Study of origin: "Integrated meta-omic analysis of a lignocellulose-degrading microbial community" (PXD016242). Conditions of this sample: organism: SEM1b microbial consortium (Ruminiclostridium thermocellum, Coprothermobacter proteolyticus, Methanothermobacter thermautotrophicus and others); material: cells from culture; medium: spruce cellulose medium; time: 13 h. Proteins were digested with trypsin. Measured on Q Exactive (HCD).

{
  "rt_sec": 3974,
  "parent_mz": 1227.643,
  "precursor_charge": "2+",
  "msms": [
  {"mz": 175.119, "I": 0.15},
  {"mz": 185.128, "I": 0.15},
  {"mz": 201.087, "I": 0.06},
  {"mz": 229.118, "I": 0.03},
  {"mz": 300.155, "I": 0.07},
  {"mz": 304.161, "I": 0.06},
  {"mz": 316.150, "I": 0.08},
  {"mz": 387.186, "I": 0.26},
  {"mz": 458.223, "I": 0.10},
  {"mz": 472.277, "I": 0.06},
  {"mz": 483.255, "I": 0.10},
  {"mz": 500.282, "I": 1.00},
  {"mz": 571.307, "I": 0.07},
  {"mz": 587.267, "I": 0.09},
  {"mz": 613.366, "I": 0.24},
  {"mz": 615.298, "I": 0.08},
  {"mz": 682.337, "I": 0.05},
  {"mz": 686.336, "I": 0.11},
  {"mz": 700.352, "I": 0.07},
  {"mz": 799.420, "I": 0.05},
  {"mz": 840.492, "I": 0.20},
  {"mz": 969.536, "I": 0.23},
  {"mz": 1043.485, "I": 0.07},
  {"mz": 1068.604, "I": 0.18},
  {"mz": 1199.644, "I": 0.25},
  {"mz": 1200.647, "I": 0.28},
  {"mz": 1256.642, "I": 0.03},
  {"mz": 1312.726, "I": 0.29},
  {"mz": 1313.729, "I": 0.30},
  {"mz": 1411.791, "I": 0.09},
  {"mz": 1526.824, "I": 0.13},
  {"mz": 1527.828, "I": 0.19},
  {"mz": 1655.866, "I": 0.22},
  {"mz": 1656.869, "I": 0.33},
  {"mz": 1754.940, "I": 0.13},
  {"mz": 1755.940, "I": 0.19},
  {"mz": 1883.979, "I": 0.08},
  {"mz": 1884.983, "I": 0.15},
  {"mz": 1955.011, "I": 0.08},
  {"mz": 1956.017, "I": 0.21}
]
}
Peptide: AISDIAEVEDVLMVENIIPVER, probability 99%
Molecular formula: C107H180N26O37S | Calculated mass: 2453.2723 Da | Cleavages seen: 16 of 21 | Protein match: Homoserine dehydrogenase (Cthe_0290, A3DC50) | Position in protein: 407-428 | Measured neutral mass: 2453.271 Da | Stretches of unproven order: A1-I2, S3-D4, I5-A6, N16-I17, P19-V20
Peak annotations:
| m/z | ion |
|---|---|
| 175.119 | y_1 |
| 185.128 | b_2 |
| 201.087 | int AE |
| 229.118 | int DI |
| 300.155 | int DIA |
| 304.161 | y_2 |
| 316.150 | int ISD |
| 387.186 | b_4 |
| 483.255 | y_4-NH3 |
| 500.282 | y_4 |
| 571.307 | b_6 |
| 613.366 | y_5 |
| 682.337 | b_7-H2O |
| 700.352 | b_7 |
| 799.420 | b_8 |
| 840.492 | y_7 |
| 969.536 | y_8 |
| 1043.485 | b_10 |
| 1068.604 | y_9 |
| 1199.644 | y_10 |
| 1200.647 | y_10 13C |
| 1312.726 | y_11 |
| 1313.729 | y_11 13C |
| 1411.791 | y_12 |
| 1526.824 | y_13 |
| 1527.828 | y_13 13C |
| 1655.866 | y_14 |
| 1656.869 | y_14 13C |
| 1754.940 | y_15 |
| 1755.940 | y_15 13C |
| 1883.979 | y_16 |
| 1884.983 | y_16 13C |
| 1955.011 | b_18 |